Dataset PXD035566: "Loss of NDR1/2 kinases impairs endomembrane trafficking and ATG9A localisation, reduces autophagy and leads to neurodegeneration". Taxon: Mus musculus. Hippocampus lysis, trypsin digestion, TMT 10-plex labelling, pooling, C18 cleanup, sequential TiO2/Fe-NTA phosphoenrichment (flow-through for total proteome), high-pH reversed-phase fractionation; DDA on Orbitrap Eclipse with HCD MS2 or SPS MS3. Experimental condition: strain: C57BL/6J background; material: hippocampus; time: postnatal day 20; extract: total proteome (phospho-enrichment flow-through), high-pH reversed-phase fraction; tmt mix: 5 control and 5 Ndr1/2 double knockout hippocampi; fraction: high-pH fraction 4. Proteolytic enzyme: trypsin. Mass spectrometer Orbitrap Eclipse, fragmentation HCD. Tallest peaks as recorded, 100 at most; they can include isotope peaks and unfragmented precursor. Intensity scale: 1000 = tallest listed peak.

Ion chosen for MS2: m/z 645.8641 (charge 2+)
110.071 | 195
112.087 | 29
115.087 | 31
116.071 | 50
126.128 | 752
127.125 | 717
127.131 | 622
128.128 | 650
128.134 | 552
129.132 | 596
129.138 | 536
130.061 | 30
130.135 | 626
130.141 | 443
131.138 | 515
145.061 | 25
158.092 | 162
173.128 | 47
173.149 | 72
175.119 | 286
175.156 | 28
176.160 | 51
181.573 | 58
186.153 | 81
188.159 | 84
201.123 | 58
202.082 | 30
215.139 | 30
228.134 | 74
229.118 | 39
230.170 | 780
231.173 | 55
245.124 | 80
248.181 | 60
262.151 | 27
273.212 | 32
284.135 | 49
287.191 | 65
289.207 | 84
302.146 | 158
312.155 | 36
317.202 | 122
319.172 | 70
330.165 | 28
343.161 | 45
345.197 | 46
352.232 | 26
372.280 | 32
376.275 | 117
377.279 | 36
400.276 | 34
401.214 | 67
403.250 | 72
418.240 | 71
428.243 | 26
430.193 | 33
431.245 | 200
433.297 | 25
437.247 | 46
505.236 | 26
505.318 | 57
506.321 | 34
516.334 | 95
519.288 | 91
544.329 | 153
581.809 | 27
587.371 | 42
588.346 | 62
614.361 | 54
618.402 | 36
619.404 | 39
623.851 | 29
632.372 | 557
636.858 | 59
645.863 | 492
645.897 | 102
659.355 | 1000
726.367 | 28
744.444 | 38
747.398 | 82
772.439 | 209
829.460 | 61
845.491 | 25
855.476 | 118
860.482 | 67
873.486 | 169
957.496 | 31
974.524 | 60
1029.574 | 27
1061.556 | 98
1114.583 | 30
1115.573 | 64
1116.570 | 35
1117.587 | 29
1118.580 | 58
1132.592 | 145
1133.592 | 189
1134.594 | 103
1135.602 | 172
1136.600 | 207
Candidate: (+229.16)-SNLDITVGSR [99%]
Modified residues: a TMT 6/10/11-plex tag on the N-terminus
Molecular formula: C51[13C]4H96N15[15N]O19
Theoretical neutral mass: 1289.7142 Da
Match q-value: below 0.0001
Source protein: Phosphatidylinositol 4-kinase alpha (Pi4ka, E9Q3L2)
Position in protein: 1439-1448
Explained peaks: 112.087 = imm. R-NH3, 126.128 = reporter, 127.125 = reporter, 127.131 = reporter, 128.128 = reporter, 128.134 = reporter, 129.132 = reporter, 129.138 = reporter, 130.135 = reporter, 130.141 = reporter, 131.138 = reporter, 145.061 = internal GS, 158.092 = y1-NH3, 173.128 = internal TV-CO, 175.119 = y1, 201.123 = internal TV, 215.139 = internal IT, 228.134 = internal NL, 229.118 = internal LD, 230.170 = intact tag, 231.173 = intact tag isotope, 245.124 = y2-NH3, 262.151 = y2, 289.207 = a1, 302.146 = y3-NH3, 312.155 = internal DIT-H2O, 317.202 = b1, 319.172 = y3, 330.165 = internal DIT, 343.161 = internal NLD, 401.214 = y4-NH3, 403.250 = a2, 418.240 = y4, 431.245 = b2, 516.334 = a3, 519.288 = y5, 544.329 = b3, 614.361 = y6-H2O, 632.372 = y6, 636.858 = parent-H2O++, 645.863 = parent++, 659.355 = b4, 744.444 = a5, 747.398 = y7, 772.439 = b5, 845.491 = a6, 855.476 = b6-H2O, 860.482 = y8, 873.486 = b6, 957.496 = y9-NH3, 974.524 = y9, 1029.574 = b8